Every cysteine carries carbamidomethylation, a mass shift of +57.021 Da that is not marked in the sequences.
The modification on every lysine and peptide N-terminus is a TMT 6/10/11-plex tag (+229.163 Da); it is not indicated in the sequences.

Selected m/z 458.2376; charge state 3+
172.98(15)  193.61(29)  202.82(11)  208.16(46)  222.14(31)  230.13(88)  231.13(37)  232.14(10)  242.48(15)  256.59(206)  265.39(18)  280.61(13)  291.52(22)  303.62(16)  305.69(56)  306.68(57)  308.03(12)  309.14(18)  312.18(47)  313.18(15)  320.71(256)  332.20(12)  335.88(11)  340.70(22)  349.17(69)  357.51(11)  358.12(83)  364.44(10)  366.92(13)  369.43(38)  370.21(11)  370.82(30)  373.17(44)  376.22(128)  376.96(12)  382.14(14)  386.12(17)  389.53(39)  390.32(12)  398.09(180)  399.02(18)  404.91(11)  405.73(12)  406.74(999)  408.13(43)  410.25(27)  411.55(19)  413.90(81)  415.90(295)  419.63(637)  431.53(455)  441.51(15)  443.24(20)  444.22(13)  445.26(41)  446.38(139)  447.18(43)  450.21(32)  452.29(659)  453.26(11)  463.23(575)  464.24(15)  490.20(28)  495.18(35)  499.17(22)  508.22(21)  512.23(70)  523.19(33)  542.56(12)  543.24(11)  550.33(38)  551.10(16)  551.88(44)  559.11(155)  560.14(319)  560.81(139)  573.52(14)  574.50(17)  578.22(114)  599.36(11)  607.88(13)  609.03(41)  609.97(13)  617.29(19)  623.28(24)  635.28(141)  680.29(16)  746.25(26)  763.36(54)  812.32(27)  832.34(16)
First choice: RGS[Phospho]QGDSK
Confidence: 99%
Mods: phosphorylation on S3 | Elemental formula: C47[13C]8H96N15[15N]2O21P | Monoisotopic mass: 1371.6913 Da | Precursor error: -0.3 ppm | Explained intensity: 50% | Organism: Homo sapiens | Order not fixed by the main ion series: none
Marked peaks: 193.61: b(1)++, 222.14: b(2)++, 256.59: b(3)-H3PO4++, 320.71: b(4)-H3PO4++, 349.17: b(5)-H3PO4++, 358.12: a(1) or y(1)-H2O, 376.22: y(1), 398.09: b(5)++, 406.74: b(6)-H3PO4++, 450.21: b(7)-H3PO4++, 452.29: parent-H2O+++, 463.23: y(2), 464.24: y(2) isotope, 499.17: b(7)++, 512.23: b(3)-H3PO4, 578.22: y(3), 635.28: y(4), 763.36: y(5), 812.32: b(6)-H3PO4

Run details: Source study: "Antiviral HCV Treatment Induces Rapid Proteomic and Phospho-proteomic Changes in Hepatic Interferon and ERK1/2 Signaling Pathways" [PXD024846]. Sample species: Homo sapiens. Sample conditions: material: liver biopsy; clinical group: chronic hepatitis C virus infection; treatment: before and after direct-acting antiviral therapy mixed in TMT plex. Instrument of acquisition: Orbitrap Fusion. The fragment scans are low resolution (about ±0.5 m/z).